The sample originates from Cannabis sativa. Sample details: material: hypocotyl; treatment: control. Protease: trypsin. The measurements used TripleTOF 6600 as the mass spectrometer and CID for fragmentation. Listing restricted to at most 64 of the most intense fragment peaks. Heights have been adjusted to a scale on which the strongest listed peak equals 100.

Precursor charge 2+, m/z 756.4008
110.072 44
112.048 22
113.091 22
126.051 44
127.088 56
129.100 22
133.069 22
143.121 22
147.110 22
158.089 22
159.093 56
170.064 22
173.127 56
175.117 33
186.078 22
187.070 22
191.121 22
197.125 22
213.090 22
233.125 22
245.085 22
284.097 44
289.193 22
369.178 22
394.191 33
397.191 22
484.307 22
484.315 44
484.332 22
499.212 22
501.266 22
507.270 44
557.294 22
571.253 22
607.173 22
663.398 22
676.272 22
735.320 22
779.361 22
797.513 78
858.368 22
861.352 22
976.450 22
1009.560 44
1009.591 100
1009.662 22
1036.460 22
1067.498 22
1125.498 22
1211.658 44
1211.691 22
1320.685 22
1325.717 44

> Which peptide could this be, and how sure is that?
WNDSPDTVIPVIR, probability 0.99

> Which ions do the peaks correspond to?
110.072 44 unassigned
112.048 22 unassigned
113.091 22 unassigned
126.051 44 unassigned
127.088 56 unassigned
129.100 22 unassigned
133.069 22 unassigned
143.121 22 unassigned
147.110 22 unassigned
158.089 22 y1-NH3
159.093 56 immonium W
170.064 22 unassigned
173.127 56 unassigned
175.117 33 y1
186.078 22 unassigned
187.070 22 unassigned
191.121 22 unassigned
197.125 22 unassigned
213.090 22 unassigned
233.125 22 unassigned
245.085 22 unassigned
284.097 44 b2-NH3
289.193 22 unassigned
369.178 22 unassigned
394.191 33 unassigned
397.191 22 unassigned
484.307 22 unassigned
484.315 44 unassigned
484.332 22 y4
499.212 22 unassigned
501.266 22 unassigned
507.270 44 unassigned
557.294 22 unassigned
571.253 22 unassigned
607.173 22 unassigned
663.398 22 unassigned
676.272 22 unassigned
735.320 22 unassigned
779.361 22 unassigned
797.513 78 y7
858.368 22 unassigned
861.352 22 unassigned
976.450 22 unassigned
1009.560 44 unassigned
1009.591 100 y9
1009.662 22 unassigned
1036.460 22 unassigned
1067.498 22 unassigned
1125.498 22 b10
1211.658 44 y11
1211.691 22 unassigned
1320.685 22 unassigned
1325.717 44 y12

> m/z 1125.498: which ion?
m/z 1125.498: b10, the first 10 residues (WNDSPDTVIP), charge 1+.

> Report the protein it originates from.
Carboxypeptidase (F8388_025973, A0A7J6EEA4), residues 374 to 386; it is shared, with other genes numbering 3.

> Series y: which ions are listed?
y1, y4, y7, y9, y11 and y12.